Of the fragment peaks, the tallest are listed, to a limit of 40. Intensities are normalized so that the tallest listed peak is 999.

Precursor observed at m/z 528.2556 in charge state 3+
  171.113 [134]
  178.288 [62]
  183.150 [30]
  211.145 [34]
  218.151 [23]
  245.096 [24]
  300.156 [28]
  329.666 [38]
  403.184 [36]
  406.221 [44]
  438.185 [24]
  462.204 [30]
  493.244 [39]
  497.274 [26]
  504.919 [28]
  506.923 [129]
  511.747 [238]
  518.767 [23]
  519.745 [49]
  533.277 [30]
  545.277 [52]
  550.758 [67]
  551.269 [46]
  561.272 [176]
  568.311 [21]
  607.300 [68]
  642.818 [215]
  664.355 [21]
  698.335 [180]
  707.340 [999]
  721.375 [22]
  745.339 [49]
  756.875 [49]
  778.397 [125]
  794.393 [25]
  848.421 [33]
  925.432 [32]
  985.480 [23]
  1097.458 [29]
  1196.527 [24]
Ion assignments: 438.19: y3 +C(cam)MK, 551.27: y4 +L, 664.36: y5 +L, 721.38: y6 +G, 778.40: y7 +G, 925.43: y8 +M(ox), 511.75: y9 2+ +P, 462.20: b4, 561.27: b5 +V, 329.67: b6 2+ +P, 403.18: b7 2+ +M(ox), 497.27: b5-CH4SO, 533.28: a5, 506.92: parent-CH4SO 3+
Best candidate: KDAM(ox)VPM(ox)GGLLC(cam)MK
Confidence: high
Modifications: oxidation on M4, oxidation on M7 and carbamidomethylation on C12
Elemental formula: C65H115N17O20S4
Theoretical neutral mass: 1581.7387 Da
Explained intensity: 29%
Backbone bonds with an ion: 8 of 13
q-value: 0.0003
Taxon: Escherichia coli
Neutral mass: 1581.745 Da
Residues whose order the peaks leave open: K1-M4, C12-K14

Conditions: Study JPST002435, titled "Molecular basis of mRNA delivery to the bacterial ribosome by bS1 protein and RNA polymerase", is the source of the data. The biological material was derived from Escherichia coli. Sample conditions: fraction: peptide SEC fraction 10. The peptides come from proteins digested with trypsin. The instrument was Orbitrap Fusion Lumos, and the fragmentation method was HCD.